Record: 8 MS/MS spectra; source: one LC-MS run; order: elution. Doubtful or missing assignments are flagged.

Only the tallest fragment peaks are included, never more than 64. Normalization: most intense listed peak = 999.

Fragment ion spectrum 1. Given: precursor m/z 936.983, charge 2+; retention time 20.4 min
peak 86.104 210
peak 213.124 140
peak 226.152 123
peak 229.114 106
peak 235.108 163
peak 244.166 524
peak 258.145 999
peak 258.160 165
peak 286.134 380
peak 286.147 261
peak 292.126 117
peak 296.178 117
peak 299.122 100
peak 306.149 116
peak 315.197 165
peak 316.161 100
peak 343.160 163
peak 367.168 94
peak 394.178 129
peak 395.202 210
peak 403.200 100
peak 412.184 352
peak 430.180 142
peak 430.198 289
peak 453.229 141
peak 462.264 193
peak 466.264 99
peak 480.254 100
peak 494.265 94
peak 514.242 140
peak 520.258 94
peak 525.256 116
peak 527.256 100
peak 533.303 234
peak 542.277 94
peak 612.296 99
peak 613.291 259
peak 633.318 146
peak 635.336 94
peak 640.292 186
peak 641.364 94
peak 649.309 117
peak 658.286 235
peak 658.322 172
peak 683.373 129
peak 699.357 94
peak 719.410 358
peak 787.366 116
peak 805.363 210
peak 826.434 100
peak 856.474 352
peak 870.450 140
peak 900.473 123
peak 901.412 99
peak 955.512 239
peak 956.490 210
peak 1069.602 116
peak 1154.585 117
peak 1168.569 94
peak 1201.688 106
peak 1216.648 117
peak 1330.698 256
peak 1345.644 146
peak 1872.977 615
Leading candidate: [Carbamidomethyl]-DLGSLDFIVHSVAFAPK
Chance of being right: 50%
Could also be: D[Carbamidomethyl]LGSLDFIVHSVAFAPK, probability 20%; something else, probability 30%
Too few site-determining ions to place the modification firmly.
Peaks accounted for for the leading candidate:
m/z 244.166: y2+
m/z 315.197: y3+
m/z 462.264: y4+
m/z 533.303: y5+
m/z 719.410: y7+
m/z 856.474: y8+
m/z 955.512: y9+
m/z 1330.698: y12+
m/z 286.134: b2+
m/z 343.160: b3+
m/z 430.198: b4+
m/z 805.363: b7+
m/z 1154.585: b10+
m/z 226.152: y2-H2O+
m/z 412.184: b4-H2O+
m/z 525.256: b5-H2O+
m/z 640.292: b6-H2O+
m/z 787.366: b7-H2O+
m/z 612.296: b11-H2O++
m/z 258.145: a2+
m/z 1872.977: parent+
m/z 316.161: FAP internal
m/z 395.202: HSVA internal

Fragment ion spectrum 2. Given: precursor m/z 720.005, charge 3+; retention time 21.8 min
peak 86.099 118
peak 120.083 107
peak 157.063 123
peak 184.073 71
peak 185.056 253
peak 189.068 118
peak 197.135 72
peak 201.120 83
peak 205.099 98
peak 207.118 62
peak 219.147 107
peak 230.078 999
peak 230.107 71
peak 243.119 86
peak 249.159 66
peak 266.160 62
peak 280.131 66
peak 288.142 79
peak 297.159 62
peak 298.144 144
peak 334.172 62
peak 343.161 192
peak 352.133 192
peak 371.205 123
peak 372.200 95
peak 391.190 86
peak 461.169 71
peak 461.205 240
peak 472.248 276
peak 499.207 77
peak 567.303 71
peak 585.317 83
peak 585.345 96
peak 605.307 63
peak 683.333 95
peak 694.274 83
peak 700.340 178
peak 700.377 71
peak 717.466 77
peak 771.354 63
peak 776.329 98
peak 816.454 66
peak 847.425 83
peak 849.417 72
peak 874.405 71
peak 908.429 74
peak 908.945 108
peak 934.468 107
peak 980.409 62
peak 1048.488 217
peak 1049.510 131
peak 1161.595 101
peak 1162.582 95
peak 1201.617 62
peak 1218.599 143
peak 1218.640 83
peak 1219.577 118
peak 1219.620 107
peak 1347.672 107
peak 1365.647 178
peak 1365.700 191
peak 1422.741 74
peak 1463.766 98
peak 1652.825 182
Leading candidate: NN[Deamidated]LYGMVFGLNSFDITSHK
Chance of being right: 85%
Could also be: N[Deamidated]NLYGMVFGLNSFDITSHK, probability 15%
Too few site-determining ions to place the modification firmly.
Peaks accounted for for the leading candidate:
m/z 371.205: y3+
m/z 472.248: y4+
m/z 585.345: y5+
m/z 847.425: y7+
m/z 934.468: y8+
m/z 1048.488: y9+
m/z 1161.595: y10+
m/z 1218.599: y11+
m/z 1365.700: y12+
m/z 683.333: y12++
m/z 1652.825: y15+
m/z 908.429: y16++
m/z 230.078: b2+
m/z 343.161: b3+
m/z 694.274: b6+
m/z 266.160: y2-H2O+
m/z 1347.672: y12-H2O+
m/z 776.329: b7-NH3+
m/z 980.409: b9-NH3+
m/z 189.068: GM internal
m/z 205.099: FG internal
m/z 352.133: YGM internal
m/z 86.099: imm. L/I
m/z 120.083: imm. F

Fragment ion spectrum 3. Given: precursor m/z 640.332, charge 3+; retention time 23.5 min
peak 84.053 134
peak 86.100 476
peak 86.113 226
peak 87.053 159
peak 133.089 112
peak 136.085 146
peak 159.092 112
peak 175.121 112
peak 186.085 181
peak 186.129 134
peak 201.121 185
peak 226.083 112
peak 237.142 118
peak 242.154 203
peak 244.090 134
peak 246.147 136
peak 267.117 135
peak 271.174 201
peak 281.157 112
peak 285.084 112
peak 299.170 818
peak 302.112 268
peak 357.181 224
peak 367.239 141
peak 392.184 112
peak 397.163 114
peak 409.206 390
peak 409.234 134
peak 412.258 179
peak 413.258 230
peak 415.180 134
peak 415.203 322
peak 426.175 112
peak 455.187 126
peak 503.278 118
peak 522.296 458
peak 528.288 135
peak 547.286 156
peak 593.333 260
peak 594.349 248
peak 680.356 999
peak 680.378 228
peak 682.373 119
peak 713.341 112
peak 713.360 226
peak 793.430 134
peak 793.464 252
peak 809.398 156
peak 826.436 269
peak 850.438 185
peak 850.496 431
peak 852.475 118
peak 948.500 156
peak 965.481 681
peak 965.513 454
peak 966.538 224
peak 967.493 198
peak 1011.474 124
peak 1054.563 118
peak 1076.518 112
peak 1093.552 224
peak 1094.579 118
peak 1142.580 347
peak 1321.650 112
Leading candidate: NALLWDLQN[Deamidated]GLSALYAR
Chance of being right: 95%
Could also be: -
Peaks accounted for:
m/z 175.121: y1+
m/z 522.296: y4+
m/z 593.333: y5+
m/z 680.378: y6+
m/z 793.464: y7+
m/z 965.513: y9+
m/z 1093.552: y10+
m/z 547.286: y10++
m/z 1321.650: y12+
m/z 186.085: b2+
m/z 299.170: b3+
m/z 412.258: b4+
m/z 713.360: b6+
m/z 826.436: b7+
m/z 1076.518: y10-NH3+
m/z 281.157: b3-H2O+
m/z 271.174: a3+
m/z 159.092: imm. W

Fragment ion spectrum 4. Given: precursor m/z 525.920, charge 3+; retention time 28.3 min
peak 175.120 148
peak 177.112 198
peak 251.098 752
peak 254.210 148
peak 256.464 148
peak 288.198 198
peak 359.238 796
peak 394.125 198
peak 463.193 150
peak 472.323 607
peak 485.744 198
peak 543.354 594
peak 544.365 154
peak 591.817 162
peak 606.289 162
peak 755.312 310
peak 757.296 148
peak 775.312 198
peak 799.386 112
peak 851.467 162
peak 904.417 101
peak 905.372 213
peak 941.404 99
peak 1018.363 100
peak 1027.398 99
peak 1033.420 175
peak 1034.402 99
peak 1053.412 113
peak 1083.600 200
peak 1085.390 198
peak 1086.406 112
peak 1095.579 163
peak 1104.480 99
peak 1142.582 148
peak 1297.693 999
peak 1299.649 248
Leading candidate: DYDVLFEEAIALR with a sodium ion in place of a proton (+21.982 Da) (unlocalised)
Chance of being right: 90%
Could also be: -
Peaks accounted for:
m/z 175.120: y1+
m/z 288.198: y2+
m/z 359.238: y3+
m/z 472.323: y4+
m/z 543.354: y5+
m/z 485.744: y8++
m/z 1083.600: y9+
m/z 591.817: y10++
m/z 1297.693: y11+
m/z 394.125: b3+
m/z 606.289: b5+
m/z 1033.420: b8+

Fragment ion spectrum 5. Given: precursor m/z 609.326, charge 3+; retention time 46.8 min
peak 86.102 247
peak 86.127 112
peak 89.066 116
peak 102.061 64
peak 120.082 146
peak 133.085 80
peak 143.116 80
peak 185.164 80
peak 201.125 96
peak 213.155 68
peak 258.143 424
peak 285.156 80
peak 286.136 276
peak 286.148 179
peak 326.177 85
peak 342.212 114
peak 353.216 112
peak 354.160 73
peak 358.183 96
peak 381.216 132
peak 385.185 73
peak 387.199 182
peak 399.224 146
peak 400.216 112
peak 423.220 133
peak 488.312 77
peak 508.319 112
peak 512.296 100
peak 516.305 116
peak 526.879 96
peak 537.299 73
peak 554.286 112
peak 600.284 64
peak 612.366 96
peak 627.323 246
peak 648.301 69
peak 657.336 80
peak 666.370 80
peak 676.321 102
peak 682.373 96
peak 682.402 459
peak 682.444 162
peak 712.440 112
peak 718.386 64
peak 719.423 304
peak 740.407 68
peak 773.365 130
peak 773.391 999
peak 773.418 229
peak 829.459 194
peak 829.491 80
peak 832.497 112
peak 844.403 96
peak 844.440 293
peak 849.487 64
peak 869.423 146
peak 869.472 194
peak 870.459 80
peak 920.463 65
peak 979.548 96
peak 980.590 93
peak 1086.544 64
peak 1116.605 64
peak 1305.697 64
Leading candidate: [Carbamidomethyl]-DLLLDIEIAPC[Carbamidomethyl]EIVR
Chance of being right: 30%
Could also be: D[Carbamidomethyl]LLLDIEIAPC[Carbamidomethyl]EIVR, probability 5%; something else, probability 65%
Too few site-determining ions to place the modification firmly.
Peaks accounted for for the leading candidate:
m/z 516.305: y4+
m/z 773.391: y6+
m/z 387.199: y6++
m/z 844.440: y7+
m/z 1086.544: y9+
m/z 286.136: b2+
m/z 399.224: b3+
m/z 512.296: b4+
m/z 627.323: b5+
m/z 740.407: b6+
m/z 869.472: b7+
m/z 381.216: b3-H2O+
m/z 258.143: a2+

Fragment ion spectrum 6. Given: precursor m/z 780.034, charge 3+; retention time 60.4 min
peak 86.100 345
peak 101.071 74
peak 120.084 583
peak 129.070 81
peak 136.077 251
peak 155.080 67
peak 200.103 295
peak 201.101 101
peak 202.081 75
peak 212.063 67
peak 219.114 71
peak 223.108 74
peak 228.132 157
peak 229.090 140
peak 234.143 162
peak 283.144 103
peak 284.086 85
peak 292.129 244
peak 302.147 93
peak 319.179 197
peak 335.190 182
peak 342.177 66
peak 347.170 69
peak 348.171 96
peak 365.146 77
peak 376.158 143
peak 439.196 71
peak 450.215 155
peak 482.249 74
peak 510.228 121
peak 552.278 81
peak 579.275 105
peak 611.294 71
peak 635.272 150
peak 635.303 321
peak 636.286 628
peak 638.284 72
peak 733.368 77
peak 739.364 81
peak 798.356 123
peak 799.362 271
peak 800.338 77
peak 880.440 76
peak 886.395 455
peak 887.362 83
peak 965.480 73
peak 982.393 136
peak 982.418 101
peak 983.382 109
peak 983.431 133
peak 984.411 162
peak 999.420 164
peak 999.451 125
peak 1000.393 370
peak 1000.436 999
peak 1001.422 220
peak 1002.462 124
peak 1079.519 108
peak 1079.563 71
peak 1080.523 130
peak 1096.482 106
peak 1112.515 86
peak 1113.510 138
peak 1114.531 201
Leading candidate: GAAFYQVINNFINSYGQDTSK with an M+1 precursor
Chance of being right: 50%
Could also be: GAAFYQVIN[Deamidated]NFINSYGQDTSK, probability 25%; GAAFYQVINN[Deamidated]FINSYGQDTSK, probability 10%
Peaks accounted for for the leading candidate:
m/z 234.143: y2+
m/z 335.190: y3+
m/z 450.215: y4+
m/z 635.303: y6+
m/z 798.356: y7+
m/z 999.420: y9+
m/z 1112.515: y10+
m/z 200.103: b3+
m/z 347.170: b4+
m/z 510.228: b5+
m/z 638.284: b6+
m/z 982.418: y9-NH3+
m/z 101.071: a2+
m/z 342.177: INN internal
m/z 365.146: NSY internal
m/z 376.158: NNF internal
m/z 439.196: FYQ internal
m/z 136.077: imm. Y
m/z 799.362: y7+ iso1
m/z 1113.510: y10+ iso1

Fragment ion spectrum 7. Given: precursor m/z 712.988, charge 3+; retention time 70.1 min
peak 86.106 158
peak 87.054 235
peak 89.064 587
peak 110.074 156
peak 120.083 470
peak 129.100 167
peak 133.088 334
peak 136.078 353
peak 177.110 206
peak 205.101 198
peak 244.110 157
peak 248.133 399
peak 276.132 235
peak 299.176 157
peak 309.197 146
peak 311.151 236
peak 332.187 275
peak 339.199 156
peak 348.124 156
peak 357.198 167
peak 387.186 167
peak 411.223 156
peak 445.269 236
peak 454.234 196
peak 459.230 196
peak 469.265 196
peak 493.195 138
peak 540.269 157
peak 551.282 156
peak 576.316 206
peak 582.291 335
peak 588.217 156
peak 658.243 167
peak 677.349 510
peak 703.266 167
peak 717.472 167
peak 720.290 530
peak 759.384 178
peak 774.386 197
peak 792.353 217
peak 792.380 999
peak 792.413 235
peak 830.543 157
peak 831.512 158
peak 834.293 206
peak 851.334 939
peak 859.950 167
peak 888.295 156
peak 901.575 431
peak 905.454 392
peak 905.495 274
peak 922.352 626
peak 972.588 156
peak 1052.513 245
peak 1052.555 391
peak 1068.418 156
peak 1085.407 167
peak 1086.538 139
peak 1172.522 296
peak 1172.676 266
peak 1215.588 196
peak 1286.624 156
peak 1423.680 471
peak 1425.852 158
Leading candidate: [Carbamidomethyl]-AFNSENMAYFIDTMLGQK
Chance of being right: 55%
Could also be: something else, probability 45%
Peaks accounted for:
m/z 332.187: y3+
m/z 445.269: y4+
m/z 576.316: y5+
m/z 677.349: y6+
m/z 792.380: y7+
m/z 905.454: y8+
m/z 1052.555: y9+
m/z 1215.588: y10+
m/z 1286.624: y11+
m/z 276.132: b2+
m/z 720.290: b6+
m/z 851.334: b7+
m/z 922.352: b8+
m/z 1085.407: b9+
m/z 129.100: y1-H2O+
m/z 774.386: y7-H2O+
m/z 703.266: b6-NH3+
m/z 834.293: b7-NH3+
m/z 1068.418: b9-NH3+
m/z 248.133: a2+
m/z 87.054: imm. N
m/z 120.083: imm. F
m/z 136.078: imm. Y

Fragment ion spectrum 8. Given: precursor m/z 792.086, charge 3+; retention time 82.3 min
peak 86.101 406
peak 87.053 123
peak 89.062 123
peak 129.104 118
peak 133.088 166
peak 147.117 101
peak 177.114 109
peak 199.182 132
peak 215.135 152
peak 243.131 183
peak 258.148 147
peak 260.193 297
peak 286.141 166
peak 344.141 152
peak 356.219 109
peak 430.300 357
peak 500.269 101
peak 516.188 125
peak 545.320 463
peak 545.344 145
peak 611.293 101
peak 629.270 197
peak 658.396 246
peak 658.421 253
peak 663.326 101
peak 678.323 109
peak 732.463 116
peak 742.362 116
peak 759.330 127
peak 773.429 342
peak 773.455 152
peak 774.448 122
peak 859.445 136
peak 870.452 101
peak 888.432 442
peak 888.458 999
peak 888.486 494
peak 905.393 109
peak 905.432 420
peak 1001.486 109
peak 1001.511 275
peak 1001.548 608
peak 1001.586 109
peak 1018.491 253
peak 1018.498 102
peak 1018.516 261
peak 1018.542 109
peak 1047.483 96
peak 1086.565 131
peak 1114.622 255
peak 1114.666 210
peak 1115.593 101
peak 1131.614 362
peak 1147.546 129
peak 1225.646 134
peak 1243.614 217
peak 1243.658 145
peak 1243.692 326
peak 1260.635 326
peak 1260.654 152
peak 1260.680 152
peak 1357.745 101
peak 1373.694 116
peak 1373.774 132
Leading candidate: IKEEYQNLLELIDDLN[Deamidated]GILK
Chance of being right: 50%
Could also be: IKEEYQNLLEIIDDLN[Deamidated]GILK, probability 50%
The I/L forms fit the peaks equally well.
Peaks accounted for for the leading candidate:
m/z 260.193: y2+
m/z 430.300: y4+
m/z 545.320: y5+
m/z 658.421: y6+
m/z 773.429: y7+
m/z 888.458: y8+
m/z 1001.548: y9+
m/z 1114.622: y10+
m/z 1243.692: y11+
m/z 500.269: b4+
m/z 663.326: b5+
m/z 905.432: b7+
m/z 1018.516: b8+
m/z 1131.614: b9+
m/z 1260.654: b10+
m/z 1001.511: b17++
m/z 870.452: y8-H2O+
m/z 1225.646: y11-H2O+
m/z 177.114: b3-H2O++
m/z 1001.486: b8-NH3+
m/z 1243.614: b10-NH3+
m/z 243.131: LE internal
m/z 344.141: IDD internal
m/z 356.219: LLE internal

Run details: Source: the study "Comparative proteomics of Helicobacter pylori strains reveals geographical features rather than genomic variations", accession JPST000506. Sample conditions: organism: Helicobacter pylori. Proteins were cut into peptides with trypsin.